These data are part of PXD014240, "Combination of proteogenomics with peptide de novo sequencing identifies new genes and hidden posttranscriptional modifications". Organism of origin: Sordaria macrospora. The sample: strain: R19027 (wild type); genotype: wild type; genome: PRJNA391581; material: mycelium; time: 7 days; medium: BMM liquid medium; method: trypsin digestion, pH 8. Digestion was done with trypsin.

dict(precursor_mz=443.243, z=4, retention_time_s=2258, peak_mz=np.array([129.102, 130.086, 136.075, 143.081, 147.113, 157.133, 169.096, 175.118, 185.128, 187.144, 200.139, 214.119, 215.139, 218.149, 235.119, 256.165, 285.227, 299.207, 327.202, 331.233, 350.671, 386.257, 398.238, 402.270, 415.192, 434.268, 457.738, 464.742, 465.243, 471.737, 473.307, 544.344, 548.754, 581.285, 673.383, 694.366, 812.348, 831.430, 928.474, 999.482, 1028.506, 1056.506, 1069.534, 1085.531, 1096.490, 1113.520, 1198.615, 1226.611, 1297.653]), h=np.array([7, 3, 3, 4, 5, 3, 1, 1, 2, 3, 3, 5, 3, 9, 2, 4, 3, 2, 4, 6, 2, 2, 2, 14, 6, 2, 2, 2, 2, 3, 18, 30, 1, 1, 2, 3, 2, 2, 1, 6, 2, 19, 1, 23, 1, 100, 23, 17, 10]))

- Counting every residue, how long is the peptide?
  Length: 17 residues.

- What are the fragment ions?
  y1-H2O (129.102), y1-NH3 (130.086), internal AA (143.081), y1 (147.113), internal IA-CO (157.133), internal IA (185.128), y2-H2O (200.139), internal AAA (214.119), y2 (218.149), internal IAA (256.165), internal IAAA (327.202), y3 (331.233), b5++ (350.671), y4 (402.270), b6++ (415.192), b7++ (471.737), y5 (473.307), y6 (544.344), b10-NH3++ (548.754), b6-NH3 (812.348), b8 (999.482), a9 (1028.506), b9 (1056.506), a10 (1085.531), b10-NH3 (1096.490), b10 (1113.520), a11 (1198.615), b11 (1226.611), b12 (1297.653)

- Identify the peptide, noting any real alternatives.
  RREEEELGGGIAAALAK
Match confidence: 0.99

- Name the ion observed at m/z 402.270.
  m/z 402.270 is labelled y4, which refers to the last 4 residues (ALAK), charge 1+.

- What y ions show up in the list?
  y1, y2, y3, y4, y5 and y6.

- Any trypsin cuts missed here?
  2 missed, following R1 and R2.